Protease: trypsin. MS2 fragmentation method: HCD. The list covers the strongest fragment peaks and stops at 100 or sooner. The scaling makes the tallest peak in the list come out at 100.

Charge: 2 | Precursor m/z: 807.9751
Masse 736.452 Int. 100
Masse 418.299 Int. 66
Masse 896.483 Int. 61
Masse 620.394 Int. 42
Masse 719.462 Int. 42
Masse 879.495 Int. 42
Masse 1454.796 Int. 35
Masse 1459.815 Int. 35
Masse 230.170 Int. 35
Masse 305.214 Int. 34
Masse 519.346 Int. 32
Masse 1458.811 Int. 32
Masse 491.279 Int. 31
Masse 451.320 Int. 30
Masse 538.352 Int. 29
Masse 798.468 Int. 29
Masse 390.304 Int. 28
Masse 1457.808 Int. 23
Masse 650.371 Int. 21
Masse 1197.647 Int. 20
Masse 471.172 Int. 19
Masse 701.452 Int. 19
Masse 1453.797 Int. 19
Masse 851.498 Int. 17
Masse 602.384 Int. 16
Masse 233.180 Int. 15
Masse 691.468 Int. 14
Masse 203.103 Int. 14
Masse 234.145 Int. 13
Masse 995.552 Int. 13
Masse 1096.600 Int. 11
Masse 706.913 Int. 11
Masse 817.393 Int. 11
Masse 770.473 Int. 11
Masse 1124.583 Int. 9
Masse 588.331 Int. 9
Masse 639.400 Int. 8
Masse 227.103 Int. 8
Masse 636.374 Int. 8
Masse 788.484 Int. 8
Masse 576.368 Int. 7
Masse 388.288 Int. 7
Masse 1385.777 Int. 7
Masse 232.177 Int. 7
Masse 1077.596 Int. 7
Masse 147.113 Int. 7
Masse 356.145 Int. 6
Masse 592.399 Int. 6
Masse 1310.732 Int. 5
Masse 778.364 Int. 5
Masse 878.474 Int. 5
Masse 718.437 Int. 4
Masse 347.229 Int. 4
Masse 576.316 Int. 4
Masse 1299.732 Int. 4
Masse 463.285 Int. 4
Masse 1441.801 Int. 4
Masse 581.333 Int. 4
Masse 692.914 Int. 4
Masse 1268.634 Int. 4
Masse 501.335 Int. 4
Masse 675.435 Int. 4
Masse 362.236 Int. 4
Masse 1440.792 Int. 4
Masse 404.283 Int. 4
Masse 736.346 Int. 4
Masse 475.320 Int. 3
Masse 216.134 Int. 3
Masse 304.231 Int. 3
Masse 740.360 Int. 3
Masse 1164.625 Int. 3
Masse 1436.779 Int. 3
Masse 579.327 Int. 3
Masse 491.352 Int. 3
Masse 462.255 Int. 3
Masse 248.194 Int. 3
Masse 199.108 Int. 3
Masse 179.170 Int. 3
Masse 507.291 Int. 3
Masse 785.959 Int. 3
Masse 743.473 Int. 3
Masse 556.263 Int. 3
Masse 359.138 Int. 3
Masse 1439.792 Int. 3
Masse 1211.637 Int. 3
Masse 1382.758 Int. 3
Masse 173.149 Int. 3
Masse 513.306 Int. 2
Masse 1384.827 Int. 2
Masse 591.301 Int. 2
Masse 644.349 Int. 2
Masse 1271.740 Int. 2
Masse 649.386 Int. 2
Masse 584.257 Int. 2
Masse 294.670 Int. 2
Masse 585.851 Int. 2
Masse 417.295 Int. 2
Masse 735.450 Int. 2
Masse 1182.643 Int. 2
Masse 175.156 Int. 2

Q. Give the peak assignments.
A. 451.32 [y1 +K[TMTpro]], 538.35 [y2 +S], 639.40 [y3 +T], 736.45 [y4 +P], 896.48 [y5 +C[Carbamidomethyl]], 995.55 [y6 +V], 1096.60 [y7 +T], 1197.65 [y8 +T], 418.30 [b1 +[TMTpro]-L], 519.35 [b2 +T], 620.39 [b3 +T], 719.46 [b4 +V], 879.50 [b5 +C[Carbamidomethyl]], 1077.60 [b7 +PT], 1164.63 [b8 +S], 718.44 [y4-H2O], 878.47 [y5-H2O], 501.34 [b2-H2O], 602.38 [b3-H2O], 701.45 [b4-H2O], 390.30 [a1], 491.35 [a2], 592.40 [a3], 691.47 [a4], 851.50 [a5], 199.11 [internal PT], 203.10 [internal TT], 359.14 [internal C[Carbamidomethyl]PT], 305.21 [intact tag]

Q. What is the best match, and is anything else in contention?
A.
* [TMTpro]-LTTVC[Carbamidomethyl]PTSK[TMTpro] - near certain, 99%